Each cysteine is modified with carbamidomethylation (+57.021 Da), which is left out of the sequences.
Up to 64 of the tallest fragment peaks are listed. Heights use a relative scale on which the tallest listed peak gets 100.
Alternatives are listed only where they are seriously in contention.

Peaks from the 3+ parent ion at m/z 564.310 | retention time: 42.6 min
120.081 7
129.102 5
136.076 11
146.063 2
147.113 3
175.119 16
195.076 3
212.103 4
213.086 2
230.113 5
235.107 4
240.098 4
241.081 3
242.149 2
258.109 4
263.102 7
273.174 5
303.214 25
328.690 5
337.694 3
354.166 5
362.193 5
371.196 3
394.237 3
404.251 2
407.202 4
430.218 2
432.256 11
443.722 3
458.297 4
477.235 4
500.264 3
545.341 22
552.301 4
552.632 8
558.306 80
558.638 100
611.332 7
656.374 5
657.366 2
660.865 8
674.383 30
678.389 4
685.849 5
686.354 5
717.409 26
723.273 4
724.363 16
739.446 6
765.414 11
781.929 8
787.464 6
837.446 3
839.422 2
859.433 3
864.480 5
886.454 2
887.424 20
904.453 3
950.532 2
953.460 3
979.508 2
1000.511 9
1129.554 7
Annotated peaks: 175.119 [y1 +R] | 303.214 [y2 +K] | 432.256 [y3 +E] | 545.341 [y4 +L] | 273.174 [y4 2+] | 674.383 [y5 +E] | 337.694 [y5 2+] | 787.464 [y6 +L] | 394.237 [y6 2+] | 950.532 [y7 +Y] | 611.332 [y9 2+ +RD] | 660.865 [y10 2+ +V] | 717.409 [y11 2+ +L] | 781.929 [y12 2+ +E] | 258.109 [b2 +QE] | 371.196 [b3 +L] | 904.453 [b7] | 656.374 [y5-H2O] | 328.690 [y5-H2O 2+] | 240.098 [b2-H2O] | 241.081 [b2-NH3] | 354.166 [b3-NH3] | 724.363 [b6-NH3] | 362.193 [b6-H2O 2+] | 887.424 [b7-NH3] | 443.722 [b7-H2O 2+] | 1000.511 [b8-NH3] | 500.264 [b8-H2O 2+] | 1129.554 [b9-NH3] | 685.849 [b11-H2O 2+] | 230.113 [a2] | 558.306 [p-H2O 3+] | 558.638 [p-NH3 3+] | 136.076 [immonium Y] | 686.354 [b11-H2O 2+ M+1]
Peptide candidates:
#1 QELVRDYLELEKR: secure
Molecular formula: C74H123N21O24
Calculated mass: 1689.9050 Da
Backbone bonds with an ion: 11 of 12
From protein: Protein HEXIM2 (HEXIM2, Q96MH2)
Location: 211-223
Taxon: Homo sapiens
Observed mass: 1689.908 Da
Order not fixed by the main ion series: R5-D6

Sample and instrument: Material from Homo sapiens was analysed. Digestion of the proteins employed trypsin. Fragment ions were generated by HCD.